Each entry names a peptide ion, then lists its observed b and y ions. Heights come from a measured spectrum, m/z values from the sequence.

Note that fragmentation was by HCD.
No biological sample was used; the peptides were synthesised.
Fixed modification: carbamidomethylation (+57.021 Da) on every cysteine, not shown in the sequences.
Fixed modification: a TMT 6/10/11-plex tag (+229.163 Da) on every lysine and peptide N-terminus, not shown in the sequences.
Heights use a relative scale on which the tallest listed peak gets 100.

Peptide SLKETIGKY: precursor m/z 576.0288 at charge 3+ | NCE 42
182.081	11 = y1
317.202	54 = b1
394.276	13 = b3(2+)
430.286	33 = b2
458.797	54 = b4(2+)
509.321	64 = b5(2+)
539.339	18 = y2
565.863	20 = b6(2+)
594.374	16 = b7(2+)
596.361	100 = y3
648.900	16 = y7(2+)
705.442	20 = y8(2+)
709.445	36 = y4
787.544	8 = b3
810.492	36 = y5
916.587	13 = b4
939.535	28 = y6
1017.634	11 = b5
1130.719	7 = b6
1187.740	7 = b7

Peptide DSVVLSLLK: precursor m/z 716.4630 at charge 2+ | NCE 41
345.197	47 = b1
376.276	76 = y1
432.229	65 = b2
489.360	43 = y2
531.298	100 = b3
630.366	98 = b4
689.476	55 = y4
743.450	53 = b5
802.560	39 = y5
830.482	48 = b6
901.628	26 = y6
943.566	15 = b7
1000.697	5 = y7
1056.650	13 = b8
1087.729	11 = y8

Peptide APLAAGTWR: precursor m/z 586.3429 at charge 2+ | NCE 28
175.119	25 = y1
301.207	100 = b1
361.198	4 = y2
398.260	2 = b2
436.243	4 = y8(2+)
511.344	7 = b3
519.267	3 = y4
582.381	15 = b4
653.418	10 = b5
661.342	6 = y6
710.440	9 = b6
774.426	2 = y7
811.488	18 = b7
871.478	75 = y8
997.567	5 = b8

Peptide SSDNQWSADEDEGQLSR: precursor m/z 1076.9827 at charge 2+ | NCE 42
175.119	55 = y1
262.151	18 = y2
317.202	38 = b1
375.235	12 = y3
404.234	18 = b2
503.294	5 = y4
519.261	100 = b3
560.315	55 = y5
633.304	34 = b4
689.358	78 = y6
761.363	42 = b5
804.385	11 = y7
933.427	27 = y8
947.442	9 = b6
1034.474	6 = b7
1048.454	5 = y9
1105.511	2 = b8
1119.491	4 = y10
1206.523	8 = y11
1220.538	4 = b9
1392.603	3 = y12
1464.608	2 = b11
1634.704	2 = y14

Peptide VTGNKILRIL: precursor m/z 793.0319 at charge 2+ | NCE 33
329.239	50 = b1
401.287	13 = y3
430.286	17 = b2
487.308	3 = b3
492.860	2 = y6(2+)
514.371	8 = y4
536.350	7 = b6(2+)
578.392	5 = y8(2+)
592.892	11 = b7(2+)
601.351	3 = b4
627.455	6 = y5
628.916	14 = y9(2+)
670.943	100 = b8(2+)
727.485	40 = b9(2+)
958.609	3 = b5
1071.693	5 = b6
1155.777	14 = y8
1184.777	4 = b7
1256.825	37 = y9

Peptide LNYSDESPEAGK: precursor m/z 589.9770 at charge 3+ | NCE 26
365.718	100 = y5(2+)
376.276	6 = y1
409.234	16 = y6(2+)
433.297	32 = y2
504.334	41 = y3
574.785	1 = y9(2+)
620.361	5 = b3
633.377	16 = y4
707.393	3 = b4
730.430	69 = y5
817.462	16 = y6
822.419	12 = b5
946.504	3 = y7
951.462	14 = b6
1038.494	34 = b7

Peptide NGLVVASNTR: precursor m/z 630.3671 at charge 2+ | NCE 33
175.119	50 = y1
276.167	12 = y2
344.213	44 = b1
390.210	5 = y3
401.235	30 = b2
477.242	12 = y4
514.319	74 = b3
548.279	26 = y5
613.387	100 = b4
647.347	44 = y6
712.456	65 = b5
746.416	46 = y7
783.493	49 = b6
859.500	12 = y8
870.525	21 = b7
916.521	47 = y9
984.568	20 = b8
1085.615	23 = b9

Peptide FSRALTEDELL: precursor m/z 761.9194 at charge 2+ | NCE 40
132.102	5 = y1
245.186	5 = y2
377.239	6 = b1
402.750	2 = b5(2+)
453.274	3 = b6(2+)
464.271	4 = b2
517.795	10 = b7(2+)
575.309	100 = b8(2+)
620.372	3 = b3
639.830	23 = b9(2+)
691.409	1 = b4
696.372	3 = b10(2+)
804.493	1 = b5
1034.583	2 = b7
1146.600	1 = y10
1149.610	15 = b8
1278.653	4 = b9

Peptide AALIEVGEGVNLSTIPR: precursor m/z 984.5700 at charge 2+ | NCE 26
175.119	12 = y1
272.172	49 = y2
301.207	39 = b1
372.244	45 = b2
385.256	11 = y3
485.328	95 = b3
573.336	21 = y5
598.413	92 = b4
686.420	10 = y6
727.455	82 = b5
800.462	24 = y7
826.524	89 = b6
883.545	16 = b7
899.531	8 = y8
956.552	95 = y9
1012.588	51 = b8
1069.609	12 = b9
1085.595	22 = y10
1142.616	100 = y11
1168.677	18 = b10
1241.685	61 = y12
1370.727	88 = y13
1395.804	15 = b12
1482.837	8 = b13
1483.812	68 = y14
1583.884	10 = b14
1596.896	24 = y15
1667.933	25 = y16
1696.968	17 = b15

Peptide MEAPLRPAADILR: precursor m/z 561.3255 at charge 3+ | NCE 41
175.119	59 = y1
288.203	5 = y2
361.211	12 = b1
378.224	3 = y7(2+)
401.287	45 = y3
456.275	2 = y8(2+)
464.268	13 = b6(2+)
490.253	36 = b2
516.314	4 = y4
548.313	3 = b8(2+)
561.290	60 = b3
583.831	4 = b9(2+)
587.351	8 = y5
596.862	15 = y11(2+)
641.345	100 = b10(2+)
658.388	12 = y6
661.383	4 = y12(2+)
697.887	7 = b11(2+)
754.429	5 = b12(2+)
755.441	53 = y7
771.427	8 = b5
1281.682	1 = b10

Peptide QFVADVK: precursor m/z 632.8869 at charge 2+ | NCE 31
358.229	54 = b1
376.276	24 = y1
475.344	100 = y2
505.297	30 = b2
590.371	16 = y3
604.366	28 = b3
661.408	41 = y4
675.403	15 = b4
760.477	24 = y5
790.430	89 = b5
889.498	12 = b6
907.545	53 = y6